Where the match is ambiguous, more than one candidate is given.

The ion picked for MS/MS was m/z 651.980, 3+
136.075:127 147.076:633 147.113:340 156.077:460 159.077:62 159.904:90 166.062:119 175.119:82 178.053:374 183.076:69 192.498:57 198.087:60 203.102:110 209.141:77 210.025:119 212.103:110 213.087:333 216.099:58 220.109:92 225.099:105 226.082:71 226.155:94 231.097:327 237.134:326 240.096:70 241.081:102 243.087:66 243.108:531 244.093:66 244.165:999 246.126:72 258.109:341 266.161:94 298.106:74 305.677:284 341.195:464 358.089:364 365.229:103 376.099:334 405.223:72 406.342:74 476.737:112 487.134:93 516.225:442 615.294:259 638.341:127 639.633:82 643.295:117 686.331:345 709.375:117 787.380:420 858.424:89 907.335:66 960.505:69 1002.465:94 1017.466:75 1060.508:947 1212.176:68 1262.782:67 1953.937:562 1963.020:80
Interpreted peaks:
156.08 y1
243.11 y2
516.23 y4
615.29 y5
686.33 y6
787.38 y7
1002.47 y9
266.16 b2
365.23 b3
638.34 b5
709.38 b6
476.74 b8^2
225.10 y2-H2O
1953.94 parent
First choice: HKVC[Carbamidomethyl]IAQDSQTAVC[Carbamidomethyl]ISH, confident, 99%
Mods: carbamidomethylation on C4 and carbamidomethylation on C14
Molecular formula: C80H132N26O27S2
Theoretical neutral mass: 1952.9197 Da
Matched intensity: 30%
Bonds covered: 11 of 16
Protein: Testican-3 (SPOCK3, Q9BQ16)
Termini: one end was not made by the enzyme
Order not shown by the fragments: H1-K2, C4-I5, Q7-D8, S9-Q10, C14-I15

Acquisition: Material from Homo sapiens was analysed. The protease used was trypsin. The peptides were measured on Q Exactive. The peak lists were processed by MaxQuant, which moves fragments of known charge to their 1+ m/z.